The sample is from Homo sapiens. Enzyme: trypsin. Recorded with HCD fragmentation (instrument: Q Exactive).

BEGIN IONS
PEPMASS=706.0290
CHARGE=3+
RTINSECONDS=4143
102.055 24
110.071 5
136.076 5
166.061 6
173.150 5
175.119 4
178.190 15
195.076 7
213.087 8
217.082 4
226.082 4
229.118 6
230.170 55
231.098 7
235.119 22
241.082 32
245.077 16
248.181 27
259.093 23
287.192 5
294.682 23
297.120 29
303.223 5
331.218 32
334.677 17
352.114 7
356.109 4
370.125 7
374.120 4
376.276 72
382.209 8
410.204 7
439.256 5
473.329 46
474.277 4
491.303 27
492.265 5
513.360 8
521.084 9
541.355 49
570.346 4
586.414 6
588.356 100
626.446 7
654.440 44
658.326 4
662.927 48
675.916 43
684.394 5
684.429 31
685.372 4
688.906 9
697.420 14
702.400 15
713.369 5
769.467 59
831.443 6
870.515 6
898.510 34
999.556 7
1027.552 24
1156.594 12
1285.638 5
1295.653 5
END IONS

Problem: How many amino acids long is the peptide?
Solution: Residues: 14.

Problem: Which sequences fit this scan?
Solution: [TMT6plex]-TPLLDEEEEENPDK[TMT6plex] 0.99

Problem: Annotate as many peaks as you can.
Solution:
y3	588.356
y1	376.276
b5	769.467
cleaved tag	230.170
b3	541.355
b4	654.440
b6	898.510
b1	331.218
internal-EE-18	241.082
y2	491.303
imm E	102.055
b7	1027.552
internal-EE	259.093
y3(2+)	294.682
internal-DE	245.077
y4	702.400
b8	1156.594
a3	513.360
internal-PD	213.087
a4	626.446
internal-EE-28	231.098
a7	999.556
a6	870.515
y5	831.443
internal-LD	229.118
a1	303.223
y4-18	684.394
b9	1285.638
internal-PLLD	439.256
internal-DEE-18	356.109
y4-17	685.372
y3-18	570.346
internal-DE-28	217.082
internal-DEE	374.120
y2-17	474.277

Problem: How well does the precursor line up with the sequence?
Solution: Against the calculated m/z of 706.0281, the error is +1.3 ppm.

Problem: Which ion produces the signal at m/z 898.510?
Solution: m/z 898.510: b6, the first 6 residues (TPLLDE), charge 1+.